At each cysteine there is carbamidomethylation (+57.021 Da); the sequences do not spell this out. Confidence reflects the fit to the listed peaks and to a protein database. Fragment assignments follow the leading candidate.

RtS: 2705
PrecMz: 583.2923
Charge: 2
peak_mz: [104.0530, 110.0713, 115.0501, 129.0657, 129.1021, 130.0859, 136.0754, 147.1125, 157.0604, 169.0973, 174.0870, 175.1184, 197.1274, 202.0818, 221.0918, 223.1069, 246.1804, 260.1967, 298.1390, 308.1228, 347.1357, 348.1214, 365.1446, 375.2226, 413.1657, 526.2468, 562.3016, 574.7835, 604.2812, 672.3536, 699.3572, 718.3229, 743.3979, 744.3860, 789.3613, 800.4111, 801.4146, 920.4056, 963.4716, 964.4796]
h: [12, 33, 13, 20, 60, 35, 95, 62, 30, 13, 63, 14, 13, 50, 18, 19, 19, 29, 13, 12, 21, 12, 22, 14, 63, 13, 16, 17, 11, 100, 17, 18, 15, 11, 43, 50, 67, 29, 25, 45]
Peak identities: 147.1125 [y1] | 246.1804 [y2] | 562.3016 [y5] | 699.3572 [y6] | 604.2812 [b5] | 718.3229 [b6] | 789.3613 [b7] | 920.4056 [b8] | 129.1021 [y1-H2O] | 130.0859 [y1-NH3] | 197.1274 [a2] | 574.7835 [prec-NH3 2+] | 104.0530 [imm M] | 110.0713 [imm H]
Assignment: (pyro)-QLNQHNAMVK
Chance of being right: 0.99
Modified residues: cyclisation to pyroglutamate on the N-terminus | Calculated monoisotopic mass: 1164.5710 Da | Backbone bonds with an ion: 6 of 9 | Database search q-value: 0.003 | Precursor neutral mass: 1164.570 Da
Probably mixed in: NSYGAPAEDIK (2+), giving 202.0818 [b2] | 260.1967 [y2] | 365.1446 [b3] | 375.2226 [y3] | 672.3536 [y6] | 743.3979 [y7] | 800.4111 [y8] | 963.4716 [y9]

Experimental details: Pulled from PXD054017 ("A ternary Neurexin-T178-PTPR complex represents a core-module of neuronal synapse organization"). Species listed for the study: Mus musculus and Rattus norvegicus. The sample: material: brain membrane fraction; treatment: none (input membranes); method: Q Exactive HF-X, HCD top25. Proteolysis was carried out with trypsin. The peptide ions were fragmented by HCD.